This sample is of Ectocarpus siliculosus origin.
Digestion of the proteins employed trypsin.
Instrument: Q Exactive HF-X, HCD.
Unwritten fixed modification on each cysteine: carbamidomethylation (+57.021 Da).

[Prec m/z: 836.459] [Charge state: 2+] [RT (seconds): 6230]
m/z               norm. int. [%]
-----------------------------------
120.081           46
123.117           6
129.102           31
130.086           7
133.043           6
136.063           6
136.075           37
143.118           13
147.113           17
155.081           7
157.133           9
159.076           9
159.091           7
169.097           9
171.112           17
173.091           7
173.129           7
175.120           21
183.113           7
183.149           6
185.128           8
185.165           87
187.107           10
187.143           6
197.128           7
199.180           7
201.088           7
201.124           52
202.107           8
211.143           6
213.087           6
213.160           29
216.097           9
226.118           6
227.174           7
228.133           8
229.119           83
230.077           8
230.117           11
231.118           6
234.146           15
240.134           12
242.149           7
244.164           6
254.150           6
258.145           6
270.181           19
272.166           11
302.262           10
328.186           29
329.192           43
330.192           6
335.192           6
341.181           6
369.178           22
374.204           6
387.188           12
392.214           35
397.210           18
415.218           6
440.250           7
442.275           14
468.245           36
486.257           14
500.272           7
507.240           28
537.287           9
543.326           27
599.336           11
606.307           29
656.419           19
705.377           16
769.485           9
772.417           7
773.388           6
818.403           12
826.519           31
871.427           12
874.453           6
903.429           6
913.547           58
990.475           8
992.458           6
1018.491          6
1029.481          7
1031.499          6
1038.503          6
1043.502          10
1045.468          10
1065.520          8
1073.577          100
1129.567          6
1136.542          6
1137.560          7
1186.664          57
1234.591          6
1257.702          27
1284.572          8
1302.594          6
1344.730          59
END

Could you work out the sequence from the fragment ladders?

Precursor (2+) at m/z 836.459: neutral mass 1670.903 Da.

y ions in order from the C-terminus, measured from water plus a proton (19.018):
y1 175.120: +156.102 = R
y3 329.192: +154.072 = a gap (could be G + P, in either order)
y4 442.275: +113.083 = L/I
y5 543.326: +101.051 = T
y6 656.419: +113.093 = L/I
y7 769.485: +113.066 = L/I
y8 826.519: +57.034 = G
y9 913.547: +87.028 = S
y10 1073.577: +160.030 = C(+57.02)
y11 1186.664: +113.087 = L/I
y12 1257.702: +71.038 = A
y13 1344.730: +87.028 = S
Delta (MH+ - last y): 327.18 = an open gap

Here is the b series, read from the N-terminus and starting from a proton (1.007):
b2 229.119: +228.112 = a gap (could be D + L/I, or E + V, or M + P, in either order)
b3 328.186: +99.067 = V
b4 415.218: +87.032 = S
b5 486.257: +71.039 = A
b6 599.336: +113.079 = L/I
b? 903.429: +304.093 = an open gap

Sequence with mass gaps: (228.112 Da)VSALCSGLLTL(154.072 Da)R. L is written for L/I.

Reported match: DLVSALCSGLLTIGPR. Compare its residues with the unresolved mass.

- DL: calculated 228.111, observed 228.112
- GP: calculated 154.074, observed 154.072
Calculated mass 1670.903 Da; observed 1670.903 Da.

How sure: 0.99
Labelled peaks: 133.043 = imm(C(cam)), 143.118 = internal GL-CO, 155.081 = internal GP, 157.133 = internal AL-CO, 159.076 = internal SA, 169.097 = internal VS-H2O, 171.112 = internal GL, 175.120 = y1, 185.128 = internal AL, 187.107 = internal VS, 199.180 = internal LL-CO, 201.124 = a2, 227.174 = internal LL, 229.119 = b2, 240.134 = internal VSA-H2O, 258.145 = internal VSA, 328.186 = b3, 329.192 = y3, 397.210 = b4-H2O, 415.218 = b4, 442.275 = y4, 468.245 = b5-H2O, 486.257 = b5, 537.287 = y10++, 543.326 = y5, 599.336 = b6, 656.419 = y6, 769.485 = y7, 826.519 = y8, 903.429 = b9, 913.547 = y9, 1073.577 = y10, 1186.664 = y11, 1257.702 = y12, 1344.730 = y13
Looks chimeric with: VINDNFGIKEALMTTVHAM(ox)TATQMVVDGTSK (4+, m/z 835.42): 147.113 = y1, 213.160 = b2, 234.146 = y2, 335.192 = y3, 392.214 = y4, 507.240 = y5, 606.307 = y6, 705.377 = y7, 1065.520 = y10